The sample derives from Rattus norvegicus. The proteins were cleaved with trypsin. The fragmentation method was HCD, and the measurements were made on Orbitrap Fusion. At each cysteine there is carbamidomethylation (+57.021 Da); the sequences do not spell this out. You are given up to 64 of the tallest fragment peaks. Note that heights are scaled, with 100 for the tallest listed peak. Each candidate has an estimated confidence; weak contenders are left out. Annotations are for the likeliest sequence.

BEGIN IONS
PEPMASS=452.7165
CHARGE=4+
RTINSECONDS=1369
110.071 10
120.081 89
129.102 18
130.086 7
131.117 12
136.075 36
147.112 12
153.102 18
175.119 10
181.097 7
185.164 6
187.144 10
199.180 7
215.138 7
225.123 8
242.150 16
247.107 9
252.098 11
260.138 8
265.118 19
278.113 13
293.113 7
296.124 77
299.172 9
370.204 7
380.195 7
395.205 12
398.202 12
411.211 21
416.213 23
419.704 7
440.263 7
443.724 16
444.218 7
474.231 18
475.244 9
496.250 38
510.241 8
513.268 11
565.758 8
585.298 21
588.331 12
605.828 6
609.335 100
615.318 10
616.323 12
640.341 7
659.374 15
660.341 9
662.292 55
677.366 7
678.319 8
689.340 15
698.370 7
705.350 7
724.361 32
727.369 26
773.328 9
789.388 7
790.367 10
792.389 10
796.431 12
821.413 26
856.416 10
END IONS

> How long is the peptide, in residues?
16 residues long.

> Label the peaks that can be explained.
110.071 = imm(H), 120.081 = imm(F), 129.102 = y1-H2O, 130.086 = y1-NH3, 136.075 = imm(Y), 147.112 = y1, 398.202 = b4-H2O, 416.213 = b4, 419.704 = y8-H2O²⁺, 440.263 = y4, 496.250 = b5-NH3, 510.241 = y9²⁺, 513.268 = b5, 565.758 = y10-H2O²⁺, 640.341 = y6, 660.341 = b6, 727.369 = y7, 773.328 = b14-NH3²⁺, 789.388 = b7, 856.416 = y8

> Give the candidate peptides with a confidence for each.
KATDPFEYESAEHGVK
Conf.: 0.99

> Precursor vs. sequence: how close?
-3.1 ppm, based on a calculated m/z of 452.7179.

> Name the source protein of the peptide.
Interferon activated gene 204 (Mnda, Q5U2R8), residues 225 to 240; the same sequence is also encoded elsewhere (other genes: 1).

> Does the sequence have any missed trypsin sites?
Yes, 1: after K1.